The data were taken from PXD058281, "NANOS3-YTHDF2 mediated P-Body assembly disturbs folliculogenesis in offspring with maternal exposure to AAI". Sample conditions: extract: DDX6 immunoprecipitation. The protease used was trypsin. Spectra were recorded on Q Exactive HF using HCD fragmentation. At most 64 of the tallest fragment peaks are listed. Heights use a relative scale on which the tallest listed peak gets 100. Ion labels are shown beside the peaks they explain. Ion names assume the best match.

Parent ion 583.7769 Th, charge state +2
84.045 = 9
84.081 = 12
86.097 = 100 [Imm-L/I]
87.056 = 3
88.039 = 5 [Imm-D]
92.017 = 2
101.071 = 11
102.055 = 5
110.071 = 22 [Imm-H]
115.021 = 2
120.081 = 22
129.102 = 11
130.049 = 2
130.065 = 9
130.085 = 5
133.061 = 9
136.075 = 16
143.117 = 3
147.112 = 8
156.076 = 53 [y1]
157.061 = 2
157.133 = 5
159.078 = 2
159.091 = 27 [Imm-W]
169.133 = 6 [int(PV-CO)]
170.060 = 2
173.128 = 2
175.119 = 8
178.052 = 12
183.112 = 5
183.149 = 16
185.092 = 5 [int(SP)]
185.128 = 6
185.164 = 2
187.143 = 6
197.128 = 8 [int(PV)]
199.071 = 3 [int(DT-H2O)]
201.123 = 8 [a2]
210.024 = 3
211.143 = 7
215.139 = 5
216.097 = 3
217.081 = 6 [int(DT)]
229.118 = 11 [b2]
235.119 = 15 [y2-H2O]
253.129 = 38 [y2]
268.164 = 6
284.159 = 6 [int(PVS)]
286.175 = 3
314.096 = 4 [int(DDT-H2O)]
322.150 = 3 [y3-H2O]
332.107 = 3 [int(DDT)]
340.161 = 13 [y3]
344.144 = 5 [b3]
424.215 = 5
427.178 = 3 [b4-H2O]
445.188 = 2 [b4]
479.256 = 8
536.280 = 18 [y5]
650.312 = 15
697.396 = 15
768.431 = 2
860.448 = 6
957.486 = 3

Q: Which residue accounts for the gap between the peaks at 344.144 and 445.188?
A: Observed 101.044, residue mass 101.048, matched to threonine (T).

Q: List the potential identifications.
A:
1) LDDTWPVSPH: high, 99%

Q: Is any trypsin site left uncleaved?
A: Zero.

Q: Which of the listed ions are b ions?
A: b2, b3 and b4.